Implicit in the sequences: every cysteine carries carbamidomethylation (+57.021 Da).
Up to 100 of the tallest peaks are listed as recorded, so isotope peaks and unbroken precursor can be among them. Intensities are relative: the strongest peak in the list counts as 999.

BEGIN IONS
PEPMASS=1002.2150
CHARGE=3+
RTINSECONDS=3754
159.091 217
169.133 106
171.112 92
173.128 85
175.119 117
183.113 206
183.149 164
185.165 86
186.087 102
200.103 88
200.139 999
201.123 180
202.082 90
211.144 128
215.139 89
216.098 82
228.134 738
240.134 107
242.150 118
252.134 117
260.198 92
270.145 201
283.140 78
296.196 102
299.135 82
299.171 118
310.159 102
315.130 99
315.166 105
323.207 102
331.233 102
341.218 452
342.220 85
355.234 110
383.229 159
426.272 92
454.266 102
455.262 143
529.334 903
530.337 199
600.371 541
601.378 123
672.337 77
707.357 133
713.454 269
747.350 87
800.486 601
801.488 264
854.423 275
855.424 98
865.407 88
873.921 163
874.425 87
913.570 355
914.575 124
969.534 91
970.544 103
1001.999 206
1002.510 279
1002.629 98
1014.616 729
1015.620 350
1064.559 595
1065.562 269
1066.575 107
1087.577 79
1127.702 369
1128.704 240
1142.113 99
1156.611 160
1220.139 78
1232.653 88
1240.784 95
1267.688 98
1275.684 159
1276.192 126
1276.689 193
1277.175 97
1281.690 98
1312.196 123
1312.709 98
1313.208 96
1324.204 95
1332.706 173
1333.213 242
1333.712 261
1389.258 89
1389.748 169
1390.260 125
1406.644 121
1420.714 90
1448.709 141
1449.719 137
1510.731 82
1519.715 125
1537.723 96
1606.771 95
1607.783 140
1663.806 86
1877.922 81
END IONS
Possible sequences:
  NLLNSSSNAVRYESAGTLITLSLAPTAIK | very high, 99%
PTMs: none
Chemical formula: C131H222N36O44
Precursor error: -0.3 ppm
Protein's organism: Drosophila melanogaster
Measured neutral mass: 3003.623 Da
Annotated peaks: 171.11 = int(AV) | 173.13 = int(LS-CO) | 183.11 = int(LS-H2O) | 186.09 = int(NA) | 200.14 = a2+ | 201.12 = int(LS) | 202.08 = int(NS) | 215.14 = int(TL) | 216.10 = int(SAG) | 228.13 = b2+ | 252.13 = int(APT-H2O) | 260.20 = y2+ | 270.15 = int(APT) | 315.17 = int(LNS) | 323.21 = b3-H2O+ | 331.23 = y3+ | 341.22 = b3+ | 342.22 = b3+ M+1 | 383.23 = int(LAPT) | 455.26 = b4+ | 529.33 = y5+ | 530.34 = y5+ M+1 | 600.37 = y6+ | 601.38 = y6+ M+1 | 713.45 = y7+ | 800.49 = y8+ | 801.49 = y8+ M+1 | 873.92 = b17-H2O++ | 874.43 = b17-H2O++ M+1 | 913.57 = y9+ | 914.58 = y9+ M+1 | 1014.62 = y10+ | 1015.62 = y10+ M+1 | 1127.70 = y11+ | 1128.70 = y11+ M+1 | 1156.61 = b11+ | 1240.78 = y12+ | 1275.68 = y25++ | 1276.19 = y25++ M+1 | 1276.69 = y25++ M+2 | 1324.20 = y26-NH3++ | 1332.71 = y26++ | 1333.21 = y26++ M+1 | 1333.71 = y26++ M+2 | 1389.26 = y27++ | 1389.75 = y27++ M+1 | 1390.26 = y27++ M+2 | 1420.71 = a13+ | 1448.71 = b13+ | 1449.72 = b13+ M+1 | 1606.77 = b15+ | 1607.78 = b15+ M+1 | 1663.81 = b16+ | 1877.92 = b18+

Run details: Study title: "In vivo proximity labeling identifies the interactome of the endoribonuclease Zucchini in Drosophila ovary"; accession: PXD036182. The sample was sourced from Drosophila melanogaster. Sample details: material: ovary; genotype: transgenic Zucchini-TurboID; treatment: bait: Zucchini-TurboID; extract: streptavidin-enriched biotinylated peptides. The peptides come from proteins digested with trypsin. MS/MS on Orbitrap Eclipse, fragmentation by HCD.